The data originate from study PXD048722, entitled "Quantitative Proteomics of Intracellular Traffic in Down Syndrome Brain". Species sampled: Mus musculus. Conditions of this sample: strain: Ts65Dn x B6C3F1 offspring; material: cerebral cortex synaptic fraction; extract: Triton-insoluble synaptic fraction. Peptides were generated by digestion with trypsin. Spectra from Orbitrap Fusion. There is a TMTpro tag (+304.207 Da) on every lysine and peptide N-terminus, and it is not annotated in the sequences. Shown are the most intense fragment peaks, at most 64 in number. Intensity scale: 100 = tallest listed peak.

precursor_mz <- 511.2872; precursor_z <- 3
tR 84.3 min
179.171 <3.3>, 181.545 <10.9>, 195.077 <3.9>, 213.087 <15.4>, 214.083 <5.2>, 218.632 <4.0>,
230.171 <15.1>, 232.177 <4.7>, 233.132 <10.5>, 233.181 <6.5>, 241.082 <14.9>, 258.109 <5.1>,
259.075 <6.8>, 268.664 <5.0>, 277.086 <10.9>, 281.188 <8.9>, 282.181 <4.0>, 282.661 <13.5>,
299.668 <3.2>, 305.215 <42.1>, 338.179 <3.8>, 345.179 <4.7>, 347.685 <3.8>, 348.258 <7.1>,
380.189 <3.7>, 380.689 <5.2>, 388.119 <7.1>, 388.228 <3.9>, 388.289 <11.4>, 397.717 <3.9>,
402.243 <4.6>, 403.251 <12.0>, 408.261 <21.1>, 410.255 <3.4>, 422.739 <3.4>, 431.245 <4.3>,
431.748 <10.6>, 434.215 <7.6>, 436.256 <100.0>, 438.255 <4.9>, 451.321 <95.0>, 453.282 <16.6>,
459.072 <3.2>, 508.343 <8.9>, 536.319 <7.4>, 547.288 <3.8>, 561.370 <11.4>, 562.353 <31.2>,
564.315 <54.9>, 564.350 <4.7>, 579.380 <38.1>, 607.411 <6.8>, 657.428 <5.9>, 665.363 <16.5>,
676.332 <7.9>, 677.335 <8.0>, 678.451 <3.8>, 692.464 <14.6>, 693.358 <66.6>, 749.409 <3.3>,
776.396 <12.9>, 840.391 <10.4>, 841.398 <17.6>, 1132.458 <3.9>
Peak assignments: 258.109: int(QE) | 259.075: int(EM[Oxidation]-H2O) | 277.086: int(EM[Oxidation]) | 305.215: cleaved tag | 408.261: a1 | 436.256: b1 | 451.321: y1 | 536.319: a2 | 547.288: b2-NH3 | 561.370: y2-H2O | 562.353: y2-NH3 | 564.315: b2 | 579.380: y2 | 665.363: a3 | 676.332: b3-NH3 | 692.464: y3 | 693.358: b3 | 776.396: b4-CH4SO | 840.391: b4
Interpretation: MQEM[Oxidation]LQK (confident, 99%)
Mods: oxidation on M4
Precursor error: +0.2 ppm
Cleavages seen: 6 of 6
Source protein: Septin-5 (Septin5, Q9Z2Q6)
Taxon: Mus musculus
Measured neutral mass: 1530.840 Da
Order taken from the database: none